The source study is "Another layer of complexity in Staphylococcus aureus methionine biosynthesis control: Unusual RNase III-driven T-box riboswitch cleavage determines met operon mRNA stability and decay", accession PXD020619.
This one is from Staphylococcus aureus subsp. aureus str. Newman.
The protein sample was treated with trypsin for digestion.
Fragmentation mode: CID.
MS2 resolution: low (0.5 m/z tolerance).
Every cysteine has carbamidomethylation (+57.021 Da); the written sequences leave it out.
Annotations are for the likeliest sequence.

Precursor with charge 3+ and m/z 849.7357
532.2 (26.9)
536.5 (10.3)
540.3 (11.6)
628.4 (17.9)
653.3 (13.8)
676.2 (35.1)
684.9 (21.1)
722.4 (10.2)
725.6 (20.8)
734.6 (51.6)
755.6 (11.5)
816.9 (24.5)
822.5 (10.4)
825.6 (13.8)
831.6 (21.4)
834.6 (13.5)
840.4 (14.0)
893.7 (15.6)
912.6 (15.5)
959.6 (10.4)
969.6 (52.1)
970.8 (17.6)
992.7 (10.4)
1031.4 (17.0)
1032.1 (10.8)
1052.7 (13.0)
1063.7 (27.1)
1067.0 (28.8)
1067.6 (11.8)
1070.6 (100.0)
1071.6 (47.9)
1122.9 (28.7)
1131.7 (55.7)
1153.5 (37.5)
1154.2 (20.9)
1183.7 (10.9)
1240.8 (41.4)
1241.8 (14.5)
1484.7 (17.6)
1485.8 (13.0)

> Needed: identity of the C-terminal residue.
It is lysine (K).

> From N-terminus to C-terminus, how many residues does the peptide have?
22 residues.

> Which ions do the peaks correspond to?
{"722.4": "y6", "1063.7": "y9", "532.2": "y9++", "834.6": "y14++", "959.6": "y16++", "1031.4": "y18++", "1067.0": "y19++", "1131.7": "y20++", "816.9": "y21+++", "628.4": "b11++", "1484.7": "b13", "1153.5": "b20++", "825.6": "y14-H2O++", "676.2": "b12-H2O++", "1485.8": "b13 M+1"}

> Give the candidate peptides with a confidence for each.
VWEASGHLNNFNDPMIDNK(+8.01)DSK(+8.01)
Confidence in the match: 99%
Runners-up: none in contention

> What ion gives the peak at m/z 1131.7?
What appears at m/z 1131.7 is y20++, namely the last 20 residues (EASGHLNNFNDPMIDNKDSK), charge 2+.

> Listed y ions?
y6, y9, y14, y16, y18, y19, y20 and y21.